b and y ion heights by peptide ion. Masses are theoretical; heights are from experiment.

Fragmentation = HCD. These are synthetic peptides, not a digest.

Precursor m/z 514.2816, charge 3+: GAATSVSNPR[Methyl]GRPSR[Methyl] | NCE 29
	129.066		28 (b2)
	189.135		4 (y1)
	200.103		15 (b3)
	293.675		2 (y5^2)
	301.151		8 (b4)
	373.219		2 (y3)
	388.183		2 (b5)
	427.259		1 (y7^2)
	484.281		3 (y8^2)
	527.797		23 (y9^2)
	577.331		23 (y10^2)
	620.847		100 (y11^2)
	671.371		98 (y12^2)
	676.855		5 (b14^2)
	706.889		64 (y13^2)

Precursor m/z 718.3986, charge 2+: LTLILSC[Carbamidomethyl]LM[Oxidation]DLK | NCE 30
	147.113		5 (y1)
	215.139		29 (b2)
	260.197		6 (y2)
	328.223		33 (b3)
	375.224		7 (y3)
	441.307		22 (b4)
	498.249		5 (y8^2)
	522.259		10 (y4)
	554.391		3 (b5)
	554.791		2 (y9^2)
	611.333		2 (y10^2)
	635.343		7 (y5)
	795.374		18 (y6)
	882.406		84 (y7)
	995.490		100 (y8)
	1108.574		39 (y9)
	1221.658		17 (y10)
	1322.706		3 (y11)

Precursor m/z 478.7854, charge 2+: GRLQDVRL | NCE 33
	132.102		2 (y1)
	214.130		5 (b2)
	228.140		2 (b4^2)
	288.203		3 (y2)
	327.214		3 (b3)
	372.224		1 (y6^2)
	387.271		69 (y3)
	413.238		3 (b7^2)
	455.272		3 (b4)
	502.298		4 (y4)
	570.299		100 (b5)
	630.357		9 (y5)
	669.368		7 (b6)
	743.441		9 (y6)

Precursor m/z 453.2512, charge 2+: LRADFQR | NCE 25
	175.119		37 (y1)
	270.192		11 (b2)
	341.230		2 (b3)
	366.195		4 (b6^2)
	396.709		4 (y6^2)
	450.246		98 (y3)
	456.257		100 (b4)
	565.273		10 (y4)
	603.325		23 (b5)
	636.310		58 (y5)
	731.383		54 (b6)

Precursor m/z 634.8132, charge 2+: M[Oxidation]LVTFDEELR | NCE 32
	175.119		11 (y1)
	261.127		41 (b2)
	288.203		8 (y2)
	360.195		39 (b3)
	461.243		2 (b4)
	546.288		18 (y4)
	661.315		13 (y5)
	808.384		21 (y6)
	909.431		100 (y7)
	1008.500		69 (y8)
	1121.584		7 (y9)

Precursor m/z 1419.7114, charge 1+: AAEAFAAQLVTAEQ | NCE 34
	143.081		22 (b2)
	147.076		9 (y1)
	272.124		63 (b3)
	276.119		6 (y2)
	343.161		63 (b4)
	448.204		8 (y4)
	490.230		76 (b5)
	547.272		4 (y5)
	561.267		100 (b6)
	632.304		65 (b7)
	660.356		3 (y6)
	760.362		47 (b8)
	873.446		49 (b9)
	972.515		4 (b10)

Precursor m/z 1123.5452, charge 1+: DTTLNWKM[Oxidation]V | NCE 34
	217.082		8 (b2)
	265.122		53 (y2)
	318.130		44 (b3)
	393.217		100 (y3)
	431.214		42 (b4)
	545.257		57 (b5)
	579.296		38 (y4)
	693.339		26 (y5)
	731.336		60 (b6)
	806.423		6 (y6)
	859.431		5 (b7)
	907.471		5 (y7)
	1006.466		10 (b8)
	1008.518		4 (y8)

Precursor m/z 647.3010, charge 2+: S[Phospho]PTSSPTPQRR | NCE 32
	175.119		5 (y1)
	377.720		3 (y6^2)
	421.236		5 (y7^2)
	464.752		8 (y8^2)
	515.275		23 (y9^2)
	556.331		2 (y4)
	563.802		100 (y10^2)
	754.432		3 (y6)
	841.464		1 (y7)
	928.496		2 (y8)

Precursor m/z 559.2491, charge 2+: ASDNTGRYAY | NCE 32
	159.076		40 (b2)
	182.081		64 (y1)
	253.118		16 (y2)
	274.103		8 (b3)
	351.662		4 (b7^2)
	388.146		5 (b4)
	416.182		4 (y3)
	422.701		2 (y7^2)
	433.194		3 (b8^2)
	468.712		2 (b9^2)
	489.194		6 (b5)
	572.283		7 (y4)
	629.304		100 (y5)
	702.317		22 (b7)
	730.352		70 (y6)
	844.395		67 (y7)
	865.380		24 (b8)
	936.417		25 (b9)
	959.422		77 (y8)
	1046.454		23 (y9)

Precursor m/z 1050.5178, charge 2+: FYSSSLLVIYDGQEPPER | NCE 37
	175.119		19 (y1)
	311.139		10 (b2)
	398.171		5 (b3)
	401.214		4 (y3)
	498.267		100 (y4)
	627.310		3 (y5)
	685.319		1 (b6)
	755.368		2 (y6)
	812.390		56 (y7)
	927.417		9 (y8)
	1090.480		24 (y9)
	1203.564		30 (y10)
	1302.632		22 (y11)
	1415.717		13 (y12)
	1528.801		3 (y13)
	1615.833		2 (y14)
	1702.865		1 (y15)
	1789.897		2 (y16)